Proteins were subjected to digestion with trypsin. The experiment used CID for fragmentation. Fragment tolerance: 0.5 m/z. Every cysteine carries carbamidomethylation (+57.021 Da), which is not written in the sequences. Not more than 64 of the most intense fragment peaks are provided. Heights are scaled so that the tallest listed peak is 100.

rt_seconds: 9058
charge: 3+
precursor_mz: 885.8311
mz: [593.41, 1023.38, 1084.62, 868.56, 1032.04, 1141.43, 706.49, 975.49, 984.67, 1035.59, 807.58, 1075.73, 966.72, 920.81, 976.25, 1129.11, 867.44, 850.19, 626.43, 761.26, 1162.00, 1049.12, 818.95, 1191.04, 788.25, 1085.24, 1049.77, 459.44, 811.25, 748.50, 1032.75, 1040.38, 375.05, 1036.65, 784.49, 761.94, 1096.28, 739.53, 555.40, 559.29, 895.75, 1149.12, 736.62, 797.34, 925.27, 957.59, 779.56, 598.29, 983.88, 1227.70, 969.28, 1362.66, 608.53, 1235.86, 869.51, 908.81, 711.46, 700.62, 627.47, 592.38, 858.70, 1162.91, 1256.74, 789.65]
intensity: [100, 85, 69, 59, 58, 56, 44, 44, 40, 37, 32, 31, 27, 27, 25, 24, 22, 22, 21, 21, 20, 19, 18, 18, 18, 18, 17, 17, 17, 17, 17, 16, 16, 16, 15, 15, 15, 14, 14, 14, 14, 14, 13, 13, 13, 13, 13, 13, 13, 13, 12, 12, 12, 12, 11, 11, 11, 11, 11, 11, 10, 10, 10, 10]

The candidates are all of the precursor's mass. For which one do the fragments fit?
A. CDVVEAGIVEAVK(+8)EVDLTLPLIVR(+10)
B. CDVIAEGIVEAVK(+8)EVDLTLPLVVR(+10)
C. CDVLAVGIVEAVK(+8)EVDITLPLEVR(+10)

CDVIAEGIVEAVK(+8)EVDLTLPLVVR(+10), choice B. The b and y ion matches total 6 for A, 24 for B and 9 for C.

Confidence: 99%
Labelled peaks: 375.05 b3, 559.29 b5, 593.41 y5, 700.62 y12^2+, 706.49 y6, 761.26 b14^2+ or y21^3+, 807.58 y7, 811.25 b15^2+, 850.19 y15^2+, 868.56 b16^2+, 925.27 b17^2+, 957.59 b9, 966.72 b18-18^2+, 975.49 b18^2+, 984.67 y18^2+, 1032.04 b19^2+, 1035.59 y9, 1036.65 y9 isotope, 1049.12 y19^2+, 1075.73 y20-18^2+, 1084.62 y20^2+, 1141.43 y21^2+, 1191.04 y22^2+, 1256.74 b12